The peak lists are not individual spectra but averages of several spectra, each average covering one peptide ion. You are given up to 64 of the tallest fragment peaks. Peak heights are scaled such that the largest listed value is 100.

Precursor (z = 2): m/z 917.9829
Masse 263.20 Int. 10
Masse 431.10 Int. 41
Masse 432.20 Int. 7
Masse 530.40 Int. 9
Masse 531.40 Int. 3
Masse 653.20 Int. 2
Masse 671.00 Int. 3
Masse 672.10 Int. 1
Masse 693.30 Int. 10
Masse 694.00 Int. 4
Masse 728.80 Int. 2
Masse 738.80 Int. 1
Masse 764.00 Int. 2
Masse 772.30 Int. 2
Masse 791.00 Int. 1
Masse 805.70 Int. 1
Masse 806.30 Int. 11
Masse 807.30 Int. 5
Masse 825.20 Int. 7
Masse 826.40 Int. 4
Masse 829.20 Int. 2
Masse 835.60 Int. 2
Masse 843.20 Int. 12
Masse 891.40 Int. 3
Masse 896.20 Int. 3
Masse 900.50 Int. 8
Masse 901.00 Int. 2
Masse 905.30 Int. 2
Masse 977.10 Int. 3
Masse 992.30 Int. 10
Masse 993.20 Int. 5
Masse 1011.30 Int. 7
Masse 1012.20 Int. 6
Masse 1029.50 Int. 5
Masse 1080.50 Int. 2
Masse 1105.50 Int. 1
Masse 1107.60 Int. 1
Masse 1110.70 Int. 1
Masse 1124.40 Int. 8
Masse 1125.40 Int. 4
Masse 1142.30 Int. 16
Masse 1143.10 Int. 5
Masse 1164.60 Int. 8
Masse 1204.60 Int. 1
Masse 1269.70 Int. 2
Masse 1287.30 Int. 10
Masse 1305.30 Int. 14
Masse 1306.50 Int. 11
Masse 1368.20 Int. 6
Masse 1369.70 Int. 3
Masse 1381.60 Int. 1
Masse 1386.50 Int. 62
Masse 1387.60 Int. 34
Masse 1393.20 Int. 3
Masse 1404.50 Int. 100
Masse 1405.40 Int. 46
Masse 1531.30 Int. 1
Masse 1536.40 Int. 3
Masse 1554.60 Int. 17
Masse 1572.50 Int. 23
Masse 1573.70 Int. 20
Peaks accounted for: 263.20 (y_2 +PF) | 431.10 (y_4 +PA) | 530.40 (y_5 +V) | 693.30 (y_6 +Y) | 806.30 (y_7 +I) | 905.30 (y_8 +V) | 992.30 (y_9 +S) | 1164.60 (y_11 +TA) | 671.00 (b_8) | 772.30 (b_9 +T) | 843.20 (b_10 +A) | 1029.50 (b_12 +SV) | 1142.30 (b_13 +I) | 1305.30 (b_14 +Y) | 1404.50 (b_15 +V) | 1572.50 (b_17 +PA) | 653.20 (b_8-H2O) | 825.20 (b_10-H2O) | 1011.30 (b_12-H2O) | 1124.40 (b_13-H2O) | 1287.30 (b_14-H2O) | 1386.50 (b_15-H2O) | 1554.60 (b_17-H2O) | 432.20 (y_4+i) | 531.40 (y_5+i) | 672.10 (b_8+i) | 807.30 (y_7+i) | 993.20 (y_9+i) | 1012.20 (b_12-H2O+i) | 1125.40 (b_13-H2O+i) | 1306.50 (b_14+i) | 1387.60 (b_15-H2O+i) | 1405.40 (b_15+i) | 1573.70 (b_17+i)
Candidate: EAVAATGATASVIYVPAPF
How sure: 0.99
Elemental formula: C85H131N19O26
Monoisotopic mass: 1833.9513 Da
Share of listed intensity explained: 88%
Cleavages seen: 9 of 18
Protein: Succinate--CoA ligase [ADP-forming] subunit alpha (sucD, P0AGE9)
Species: Escherichia coli

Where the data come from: Source species: Escherichia coli. How were the ions fragmented? By CID. MS2 resolution: low (0.5 m/z tolerance).